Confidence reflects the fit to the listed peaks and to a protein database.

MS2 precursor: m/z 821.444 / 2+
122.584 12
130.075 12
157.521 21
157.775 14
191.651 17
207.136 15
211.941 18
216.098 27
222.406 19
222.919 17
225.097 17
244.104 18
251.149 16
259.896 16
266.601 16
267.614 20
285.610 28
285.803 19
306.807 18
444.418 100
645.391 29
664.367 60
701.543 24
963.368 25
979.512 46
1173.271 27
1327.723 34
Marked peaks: 645.391 = y6, 1327.723 = y12, 664.367 = y12++, 216.098 = b2
Best match: TNVPTNEQIASLNLK - 60%
Precursor neutral mass: 1640.873 Da

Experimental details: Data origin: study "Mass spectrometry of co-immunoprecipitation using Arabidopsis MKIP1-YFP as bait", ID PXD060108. Source organism: Arabidopsis thaliana. Sample details: strain: Col-0; extract: anti-YFP co-immunoprecipitate. enzyme=trypsin. The data come from Q Exactive. Charge deconvolution was applied to those fragments whose charge was readable.